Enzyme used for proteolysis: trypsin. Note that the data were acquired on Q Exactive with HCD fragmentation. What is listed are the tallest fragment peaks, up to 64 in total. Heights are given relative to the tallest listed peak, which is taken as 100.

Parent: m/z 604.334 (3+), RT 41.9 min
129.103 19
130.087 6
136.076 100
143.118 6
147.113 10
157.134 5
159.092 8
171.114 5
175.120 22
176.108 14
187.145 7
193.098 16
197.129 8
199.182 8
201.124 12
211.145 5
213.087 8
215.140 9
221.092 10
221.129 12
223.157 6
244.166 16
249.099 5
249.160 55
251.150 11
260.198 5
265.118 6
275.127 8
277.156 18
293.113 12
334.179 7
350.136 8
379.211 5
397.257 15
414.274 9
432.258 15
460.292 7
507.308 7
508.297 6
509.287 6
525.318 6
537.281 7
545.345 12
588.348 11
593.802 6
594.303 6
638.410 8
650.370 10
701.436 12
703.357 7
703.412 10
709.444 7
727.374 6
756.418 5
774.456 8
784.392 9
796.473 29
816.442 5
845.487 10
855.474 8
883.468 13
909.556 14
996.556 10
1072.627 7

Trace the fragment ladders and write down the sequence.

In neutral form, the 3+ precursor at m/z 604.334 has a mass of 1809.980 Da.

y series, C-terminal residue first, counted from water plus a proton (19.018):
y1 147.113: +128.095 = K
y2 260.198: +113.085 = L/I
y3 397.257: +137.059 = H
y4 525.318: +128.061 = Q
y5 638.410: +113.092 = L/I
y6 709.444: +71.034 = A
y7 796.473: +87.029 = S
y8 909.556: +113.083 = L/I
y9 1072.627: +163.071 = Y
Delta mass, final y ion to intact peptide (MH+): 738.36 = a gap, not read here

Result: [738.36]YLSALQHLK, incomplete where a mass is shown. Any L could be I.

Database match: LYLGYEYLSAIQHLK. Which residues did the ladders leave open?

The gap of 738.36 is LYLGYE, calculated 738.359.
Whole peptide: calculated 1809.967 Da, measured 1809.980.

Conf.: very high
Peak identities:
m/z 136.076: imm(Y)
m/z 249.160: a2
m/z 796.473: y7
m/z 129.103: y1-H2O
m/z 277.156: b2
m/z 397.257: y3
m/z 909.556: y8
m/z 147.113: y1
m/z 638.410: y5
m/z 350.136: internal GYE
m/z 709.444: y6
m/z 334.179: internal YLG
m/z 507.308: y4-H2O
m/z 1072.627: y9
m/z 525.318: y4
m/z 130.087: y1-NH3
m/z 508.297: y4-NH3
m/z 260.198: y2
m/z 379.211: internal IQH